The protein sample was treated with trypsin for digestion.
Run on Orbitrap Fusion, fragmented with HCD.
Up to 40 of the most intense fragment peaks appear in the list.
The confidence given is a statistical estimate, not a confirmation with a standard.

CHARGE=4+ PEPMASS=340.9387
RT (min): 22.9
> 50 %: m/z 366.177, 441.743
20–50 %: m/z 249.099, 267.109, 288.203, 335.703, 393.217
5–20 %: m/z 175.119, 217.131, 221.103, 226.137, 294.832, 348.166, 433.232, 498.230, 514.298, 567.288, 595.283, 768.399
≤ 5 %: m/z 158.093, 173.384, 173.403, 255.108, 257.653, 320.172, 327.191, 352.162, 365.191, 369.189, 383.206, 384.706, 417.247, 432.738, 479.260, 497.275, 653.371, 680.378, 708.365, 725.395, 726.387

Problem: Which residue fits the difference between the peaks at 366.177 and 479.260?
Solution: A gap of 113.083 fits leucine or isoleucine (L/I), residue mass 113.084.

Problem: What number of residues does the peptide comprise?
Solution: 11 amino acid residues.

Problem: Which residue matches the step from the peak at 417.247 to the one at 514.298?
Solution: For a gap of 97.051, the match is proline (P), with residue mass 97.053.

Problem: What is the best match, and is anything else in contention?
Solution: EHVLPDRPEIR
Match confidence: high

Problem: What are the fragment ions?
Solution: 158.093 = y1-NH3, 175.119 = y1, 249.099 = b2-H2O, 257.653 = y4(2+), 267.109 = b2, 288.203 = y2, 294.832 = y7(3+), 327.191 = y5-NH3(2+), 335.703 = y5(2+), 348.166 = b3-H2O, 365.191 = internal RPE-H2O, 366.177 = b3, 369.189 = internal PDR, 383.206 = internal RPE, 384.706 = y6-NH3(2+), 393.217 = y6(2+), 417.247 = y3, 432.738 = y7-H2O(2+), 433.232 = y7-NH3(2+), 441.743 = y7(2+), 479.260 = b4, 497.275 = y4-NH3, 498.230 = internal DRPE, 514.298 = y4, 595.283 = internal PDRPE, 653.371 = y5-NH3, 708.365 = internal PDRPEI, 768.399 = y6-NH3